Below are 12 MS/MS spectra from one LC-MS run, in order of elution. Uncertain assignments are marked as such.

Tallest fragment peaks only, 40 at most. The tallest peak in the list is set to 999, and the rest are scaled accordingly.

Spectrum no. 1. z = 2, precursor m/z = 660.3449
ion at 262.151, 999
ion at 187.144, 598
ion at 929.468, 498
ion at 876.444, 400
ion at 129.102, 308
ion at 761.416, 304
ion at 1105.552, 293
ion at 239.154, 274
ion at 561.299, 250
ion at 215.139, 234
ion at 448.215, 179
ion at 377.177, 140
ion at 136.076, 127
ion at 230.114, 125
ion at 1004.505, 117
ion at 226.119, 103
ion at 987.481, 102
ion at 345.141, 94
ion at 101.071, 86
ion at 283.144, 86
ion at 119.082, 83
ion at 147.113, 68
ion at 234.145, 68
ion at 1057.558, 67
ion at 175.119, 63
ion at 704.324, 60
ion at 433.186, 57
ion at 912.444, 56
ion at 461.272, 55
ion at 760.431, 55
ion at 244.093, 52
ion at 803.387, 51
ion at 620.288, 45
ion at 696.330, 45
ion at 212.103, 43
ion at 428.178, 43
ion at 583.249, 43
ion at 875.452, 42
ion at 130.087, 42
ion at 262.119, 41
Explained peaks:
  101.071 imm Q
  175.119 y1
  187.144 a2
  212.103 int(TQ-H2O)
  215.139 b2
  230.114 int(TQ)
  244.093 int(QD)
  262.151 y2
  345.141 int(TQD)
  377.177 y3
  448.215 y4
  561.299 y5
  761.416 y7
  876.444 y8
  987.481 y9-NH3
  1004.505 y9
  1105.552 y10
Candidate: TLTQDTVIAN[Deamidated]SR, confident, 99%

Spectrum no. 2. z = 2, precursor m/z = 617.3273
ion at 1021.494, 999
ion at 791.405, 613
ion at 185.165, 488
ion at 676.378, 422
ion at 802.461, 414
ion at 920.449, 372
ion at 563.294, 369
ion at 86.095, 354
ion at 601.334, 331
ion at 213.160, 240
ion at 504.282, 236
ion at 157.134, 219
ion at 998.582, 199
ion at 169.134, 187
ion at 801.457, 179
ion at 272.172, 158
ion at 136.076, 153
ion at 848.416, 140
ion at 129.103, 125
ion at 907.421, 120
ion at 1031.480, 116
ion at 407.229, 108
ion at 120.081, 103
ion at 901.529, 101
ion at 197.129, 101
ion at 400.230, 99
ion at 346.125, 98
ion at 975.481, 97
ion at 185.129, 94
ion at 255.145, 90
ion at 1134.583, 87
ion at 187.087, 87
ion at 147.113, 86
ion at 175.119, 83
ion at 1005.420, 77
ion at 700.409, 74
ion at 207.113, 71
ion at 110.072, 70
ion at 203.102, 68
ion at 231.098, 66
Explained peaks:
  86.095 imm L/I
  120.081 imm F
  129.103 y1-H2O
  136.076 imm Y
  147.113 y1
  157.134 a2
  185.129 b2
  407.229 y3
  504.282 y4
  601.334 y5
  907.421 b9-NH3
  920.449 y8
  1031.480 y9-H2O
Candidate: ALEGN[Deamidated]FPPPYK, leaning, 80% / ALEGNFPPPYK as its M+1 isotope, doubtful, 5%
Deamidation and a 13C precursor both add about 1 Da.

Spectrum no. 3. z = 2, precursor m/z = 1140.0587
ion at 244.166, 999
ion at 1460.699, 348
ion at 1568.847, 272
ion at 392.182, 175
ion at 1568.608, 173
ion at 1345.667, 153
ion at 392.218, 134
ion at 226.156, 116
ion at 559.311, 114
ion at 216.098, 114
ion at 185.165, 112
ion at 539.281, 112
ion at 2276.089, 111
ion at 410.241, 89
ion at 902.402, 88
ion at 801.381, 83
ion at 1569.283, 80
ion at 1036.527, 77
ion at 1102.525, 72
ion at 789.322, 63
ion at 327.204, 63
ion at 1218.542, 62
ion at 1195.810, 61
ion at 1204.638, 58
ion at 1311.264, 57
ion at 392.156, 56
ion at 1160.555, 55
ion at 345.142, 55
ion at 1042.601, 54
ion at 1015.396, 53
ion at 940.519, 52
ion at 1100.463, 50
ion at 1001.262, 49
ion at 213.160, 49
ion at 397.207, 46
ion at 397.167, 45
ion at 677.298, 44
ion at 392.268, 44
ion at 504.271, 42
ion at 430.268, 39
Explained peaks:
  185.165 a2
  213.160 b2
  216.098 int(NT)
  226.156 y2-H2O
  244.166 y2
  327.204 b3
  345.142 int(NTE)
  410.241 b4-H2O
  430.268 y4
  539.281 b5-H2O
  559.311 y5
  801.381 b7-NH3
  1160.555 y10
  1345.667 y12
  1460.699 y13
Candidate: IVNTENFN[Deamidated]GKDC[Carbamidomethyl]NVIESVPK as its M+1 isotope, fairly confident, 90%

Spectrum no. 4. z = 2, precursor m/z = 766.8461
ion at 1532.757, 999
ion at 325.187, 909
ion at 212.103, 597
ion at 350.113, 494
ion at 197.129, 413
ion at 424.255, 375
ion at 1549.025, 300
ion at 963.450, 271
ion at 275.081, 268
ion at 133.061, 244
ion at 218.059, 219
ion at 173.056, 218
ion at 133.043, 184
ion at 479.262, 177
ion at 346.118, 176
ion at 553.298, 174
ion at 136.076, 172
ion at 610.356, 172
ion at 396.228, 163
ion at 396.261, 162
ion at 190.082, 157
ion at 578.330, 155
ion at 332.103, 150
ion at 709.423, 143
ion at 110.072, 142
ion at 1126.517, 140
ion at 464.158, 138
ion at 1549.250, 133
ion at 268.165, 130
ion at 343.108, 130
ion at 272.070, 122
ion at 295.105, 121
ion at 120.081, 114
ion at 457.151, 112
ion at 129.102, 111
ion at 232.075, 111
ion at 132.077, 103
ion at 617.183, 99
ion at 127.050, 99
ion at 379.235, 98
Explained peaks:
  133.043 imm C(cam)
  133.061 y1
  173.056 y2-NH3
  190.082 y2
  197.129 b2-H2O
  268.165 b3-H2O
  325.187 int(PNL)
  332.103 y3-H2O
  346.118 int(C[Carbamidomethyl]AN)
  350.113 y3
  424.255 int(PNLV)
  464.158 y4
  479.262 b5-H2O
  553.298 int(PNLVE)
  610.356 b6
  709.423 b7
Candidate: LTAPNLVEC[Carbamidomethyl]ANC[Carbamidomethyl]GN, fairly confident, 90%

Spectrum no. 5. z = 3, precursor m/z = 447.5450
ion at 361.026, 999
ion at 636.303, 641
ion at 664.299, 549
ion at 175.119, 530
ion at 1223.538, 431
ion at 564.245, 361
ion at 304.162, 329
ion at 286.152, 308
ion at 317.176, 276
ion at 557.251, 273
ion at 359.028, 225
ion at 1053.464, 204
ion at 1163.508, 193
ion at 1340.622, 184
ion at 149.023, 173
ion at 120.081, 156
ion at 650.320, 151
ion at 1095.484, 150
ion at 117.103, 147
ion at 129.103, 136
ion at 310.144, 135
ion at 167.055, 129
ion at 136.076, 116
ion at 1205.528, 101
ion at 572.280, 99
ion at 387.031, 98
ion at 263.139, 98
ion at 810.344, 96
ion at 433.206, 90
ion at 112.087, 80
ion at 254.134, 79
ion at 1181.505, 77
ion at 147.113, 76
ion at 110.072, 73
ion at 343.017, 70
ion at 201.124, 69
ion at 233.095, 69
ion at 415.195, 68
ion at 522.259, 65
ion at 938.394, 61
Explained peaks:
  112.087 imm R-NH3
  175.119 y1
  286.152 y2-H2O
  304.162 y2
  415.195 y3-H2O
  433.206 y3
  557.251 y9²⁺
  564.245 y4
  636.303 a6
  664.299 b6
  1095.484 y9-H2O
  1223.538 y10-H2O
  1340.622 precursor
Candidate: VQGLVEIMEER with a calcium ion in place of two protons (+37.947 Da) (unlocalised), fairly confident, 90%

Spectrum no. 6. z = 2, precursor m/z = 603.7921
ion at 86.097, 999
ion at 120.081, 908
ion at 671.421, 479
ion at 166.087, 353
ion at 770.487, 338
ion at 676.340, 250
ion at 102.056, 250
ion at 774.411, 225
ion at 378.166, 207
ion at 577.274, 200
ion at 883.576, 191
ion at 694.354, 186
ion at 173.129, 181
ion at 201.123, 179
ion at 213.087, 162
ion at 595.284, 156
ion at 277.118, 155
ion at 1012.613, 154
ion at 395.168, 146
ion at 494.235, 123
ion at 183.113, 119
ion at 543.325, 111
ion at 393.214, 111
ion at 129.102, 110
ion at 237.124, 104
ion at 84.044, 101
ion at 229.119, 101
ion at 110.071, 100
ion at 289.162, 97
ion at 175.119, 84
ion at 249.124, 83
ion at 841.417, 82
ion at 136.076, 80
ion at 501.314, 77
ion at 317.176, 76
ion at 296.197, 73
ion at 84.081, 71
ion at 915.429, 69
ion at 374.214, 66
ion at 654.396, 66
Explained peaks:
  84.044 imm E-H2O
  102.056 imm E
  110.071 imm H
  120.081 imm F
  166.087 y1
  237.124 y2
  395.168 b4
  494.235 b5
  577.274 b6-H2O
  595.284 b6
  676.340 b7-H2O
  694.354 b7
  841.417 b8
Candidate: AGHEVTVFEAF, confident, 99%

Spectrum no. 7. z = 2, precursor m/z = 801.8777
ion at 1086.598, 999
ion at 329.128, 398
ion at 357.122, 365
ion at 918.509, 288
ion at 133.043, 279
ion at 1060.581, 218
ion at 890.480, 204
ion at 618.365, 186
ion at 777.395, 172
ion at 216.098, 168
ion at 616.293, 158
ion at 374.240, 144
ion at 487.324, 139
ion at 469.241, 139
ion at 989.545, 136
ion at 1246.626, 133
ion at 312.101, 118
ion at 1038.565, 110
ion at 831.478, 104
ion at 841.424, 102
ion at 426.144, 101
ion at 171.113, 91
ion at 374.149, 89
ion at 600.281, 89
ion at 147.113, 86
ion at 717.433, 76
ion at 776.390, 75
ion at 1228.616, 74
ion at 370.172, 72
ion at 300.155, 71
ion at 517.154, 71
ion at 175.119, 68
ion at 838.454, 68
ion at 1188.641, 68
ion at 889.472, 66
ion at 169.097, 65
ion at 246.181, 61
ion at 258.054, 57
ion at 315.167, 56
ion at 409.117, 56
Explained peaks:
  133.043 a1
  147.113 y1
  169.097 int(PA)
  171.113 int(LG)
  246.181 y2
  258.054 b2
  329.128 a3
  357.122 b3
  370.172 int(PASN)
  374.240 y4
  469.241 int(PASNV)
  487.324 y5
  517.154 b4
  600.281 int(PASNVM)
  618.365 y6
  717.433 y7
  831.478 y8
  918.509 y9
  989.545 y10
  1086.598 y11
  1228.616 y12-H2O
  1246.626 y12
Candidate: C[Carbamidomethyl]N[Ammonia-loss]VC[Carbamidomethyl]PASNVMLGAVK, leaning, 75%

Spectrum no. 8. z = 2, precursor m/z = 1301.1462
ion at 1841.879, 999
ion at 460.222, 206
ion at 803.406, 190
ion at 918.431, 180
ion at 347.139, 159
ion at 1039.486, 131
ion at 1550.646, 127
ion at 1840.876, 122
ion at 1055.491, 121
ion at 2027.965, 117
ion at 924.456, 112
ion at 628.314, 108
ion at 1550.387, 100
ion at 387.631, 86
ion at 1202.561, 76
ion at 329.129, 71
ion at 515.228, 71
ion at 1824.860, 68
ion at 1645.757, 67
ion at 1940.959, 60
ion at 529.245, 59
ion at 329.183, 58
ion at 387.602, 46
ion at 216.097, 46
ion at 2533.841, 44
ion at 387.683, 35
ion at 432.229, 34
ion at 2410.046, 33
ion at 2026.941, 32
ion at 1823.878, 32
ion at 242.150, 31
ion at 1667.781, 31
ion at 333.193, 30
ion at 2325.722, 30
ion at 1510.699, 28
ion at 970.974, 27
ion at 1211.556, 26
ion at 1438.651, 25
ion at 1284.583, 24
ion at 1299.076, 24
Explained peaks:
  216.097 int(SQ)
  242.150 int(QL)
  329.129 b3-H2O
  329.183 int(SQL)
  333.193 y2
  347.139 b3
  432.229 a4
  460.222 b4
  803.406 y7
  918.431 y8
  970.974 y17²⁺
  1055.491 y9
  1202.561 y10
  1645.757 y14
  1823.878 y16-H2O
  1824.860 y16-NH3
  1841.879 y16
  1940.959 y17
  2027.965 y18
Candidate: MSQLISVPVSNELFHN[Deamidated]GNVEAWK as its M+1 isotope, fairly confident, 90%

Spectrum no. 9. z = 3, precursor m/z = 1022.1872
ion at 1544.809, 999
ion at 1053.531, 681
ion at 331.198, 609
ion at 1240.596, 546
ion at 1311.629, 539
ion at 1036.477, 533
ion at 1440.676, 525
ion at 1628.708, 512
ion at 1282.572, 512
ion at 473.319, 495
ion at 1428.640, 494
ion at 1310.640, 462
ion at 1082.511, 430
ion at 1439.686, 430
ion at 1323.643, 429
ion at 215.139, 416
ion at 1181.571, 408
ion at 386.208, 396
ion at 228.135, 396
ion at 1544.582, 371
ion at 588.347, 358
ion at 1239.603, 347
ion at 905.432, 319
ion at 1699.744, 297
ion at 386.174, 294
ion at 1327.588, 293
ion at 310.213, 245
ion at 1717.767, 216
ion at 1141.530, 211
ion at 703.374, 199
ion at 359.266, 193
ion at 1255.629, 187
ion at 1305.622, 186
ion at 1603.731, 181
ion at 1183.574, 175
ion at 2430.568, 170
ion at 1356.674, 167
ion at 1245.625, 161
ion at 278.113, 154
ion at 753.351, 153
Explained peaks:
  215.139 b2
  473.319 y4
  588.347 y5
  703.374 y6
  905.432 y8
  1036.477 y9
  1141.530 y20²⁺
  1327.588 y11
  1428.640 y12
  1628.708 y14
  1699.744 y15
Candidate: LTAGLNLVNLNQLAAETYQMSDDDGKIR as its M+1 isotope, fairly confident, 85%

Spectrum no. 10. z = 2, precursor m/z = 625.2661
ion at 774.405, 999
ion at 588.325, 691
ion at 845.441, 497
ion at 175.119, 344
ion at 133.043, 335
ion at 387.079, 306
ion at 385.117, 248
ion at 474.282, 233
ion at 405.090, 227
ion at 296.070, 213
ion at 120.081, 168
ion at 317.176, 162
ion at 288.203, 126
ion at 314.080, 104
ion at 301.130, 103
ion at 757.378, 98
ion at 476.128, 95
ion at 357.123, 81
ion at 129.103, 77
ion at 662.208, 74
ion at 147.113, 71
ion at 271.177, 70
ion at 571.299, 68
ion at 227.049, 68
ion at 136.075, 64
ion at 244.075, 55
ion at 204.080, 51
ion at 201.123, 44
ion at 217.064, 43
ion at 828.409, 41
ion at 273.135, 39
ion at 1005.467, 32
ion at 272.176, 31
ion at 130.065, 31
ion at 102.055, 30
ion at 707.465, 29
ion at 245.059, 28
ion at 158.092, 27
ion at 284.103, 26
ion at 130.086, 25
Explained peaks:
  133.043 imm C(cam)
  158.092 y1-NH3
  175.119 y1
  217.064 a2
  227.049 b2-H2O
  245.059 b2
  271.177 y2-NH3
  273.135 int(WN-CO)
  288.203 y2
  301.130 int(WN)
  387.079 b3-H2O
  405.090 b3
  474.282 y3
  476.128 b4
  571.299 y4-NH3
  588.325 y4
  662.208 b5
  757.378 y5-NH3
  774.405 y5
  828.409 y6-NH3
  845.441 y6
  1005.467 y7
Candidate: C[Pyro-carbamidomethyl]TC[Carbamidomethyl]AWNWIR, leaning, 75%

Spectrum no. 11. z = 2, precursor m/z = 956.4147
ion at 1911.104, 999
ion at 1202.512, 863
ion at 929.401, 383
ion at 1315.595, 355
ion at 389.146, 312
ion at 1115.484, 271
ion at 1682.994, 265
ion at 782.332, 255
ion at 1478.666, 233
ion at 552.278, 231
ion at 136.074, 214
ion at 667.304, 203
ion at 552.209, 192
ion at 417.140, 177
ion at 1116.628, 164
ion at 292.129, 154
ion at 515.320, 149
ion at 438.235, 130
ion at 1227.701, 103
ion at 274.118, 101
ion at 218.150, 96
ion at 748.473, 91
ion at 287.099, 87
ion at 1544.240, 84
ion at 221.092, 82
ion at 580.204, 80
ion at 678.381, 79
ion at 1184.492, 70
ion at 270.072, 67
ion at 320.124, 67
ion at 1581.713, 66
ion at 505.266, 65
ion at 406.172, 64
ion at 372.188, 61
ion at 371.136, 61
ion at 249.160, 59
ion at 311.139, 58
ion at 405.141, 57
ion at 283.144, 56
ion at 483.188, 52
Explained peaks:
  136.074 imm Y
  218.150 y2
  221.092 int(GY)
  270.072 b3-NH3
  274.118 int(SW)
  283.144 int(FY-CO)
  287.099 b3
  292.129 int(GYA)
  311.139 int(FY)
  320.124 int(N[Deamidated]GF)
  406.172 int(NGYA)
  417.140 b4-NH3
  438.235 y4
  483.188 int(N[Deamidated]GFY)
  552.278 y5
  580.204 b5-NH3
  667.304 y6
  782.332 y7
  929.401 y8
  1115.484 y9
  1184.492 y10-H2O
  1202.512 y10
  1315.595 y11
  1478.666 y12
Candidate: NN[Deamidated]GFYISWFDDNGYAK, confident, 98%

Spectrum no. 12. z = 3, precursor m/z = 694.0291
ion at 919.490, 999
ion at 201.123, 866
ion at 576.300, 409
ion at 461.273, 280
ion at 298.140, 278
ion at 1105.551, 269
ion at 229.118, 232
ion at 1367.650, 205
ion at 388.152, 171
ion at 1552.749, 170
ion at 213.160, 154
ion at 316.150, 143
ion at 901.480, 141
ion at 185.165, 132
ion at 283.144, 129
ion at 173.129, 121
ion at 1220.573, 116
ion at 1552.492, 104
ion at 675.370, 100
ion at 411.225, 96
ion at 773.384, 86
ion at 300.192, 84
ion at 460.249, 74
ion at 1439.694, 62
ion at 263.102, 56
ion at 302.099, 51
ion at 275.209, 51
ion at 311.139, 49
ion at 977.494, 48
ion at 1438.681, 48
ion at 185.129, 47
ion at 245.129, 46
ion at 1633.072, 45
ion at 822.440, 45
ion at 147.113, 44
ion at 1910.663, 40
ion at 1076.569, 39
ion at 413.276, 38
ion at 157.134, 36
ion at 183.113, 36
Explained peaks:
  147.113 y1
  157.134 int(LA-CO)
  185.129 int(LA)
  185.165 int(LV-CO)
  201.123 a2
  213.160 int(LV)
  229.118 b2
  245.129 int(PF)
  263.102 int(FD)
  275.209 y2
  298.140 b3-H2O
  300.192 int(SLV)
  302.099 int(DGE)
  316.150 b3
  411.225 b4-H2O
  413.276 int(LSLV)
  460.249 y8²⁺
  461.273 y4
  576.300 y5
  675.370 y6
  822.440 y7
  901.480 y8-H2O
  919.490 y8
  1105.551 y10
  1220.573 y11
  1367.650 y12
  1438.681 y13
  1439.694 y13+i
Candidate: DLSLVLAFDGEPFVN[Deamidated]GEKK as its M+1 isotope, leaning, 80%

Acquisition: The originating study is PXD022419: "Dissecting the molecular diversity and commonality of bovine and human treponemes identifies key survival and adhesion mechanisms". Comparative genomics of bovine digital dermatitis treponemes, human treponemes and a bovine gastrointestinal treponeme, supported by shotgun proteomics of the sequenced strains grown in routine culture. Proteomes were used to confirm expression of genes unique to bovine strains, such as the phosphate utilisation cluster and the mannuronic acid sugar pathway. Recorded for this sample: organism: Treponema phagedenis; material: cell pellet. Protease for the digest: trypsin. Instrument of acquisition: Q Exactive.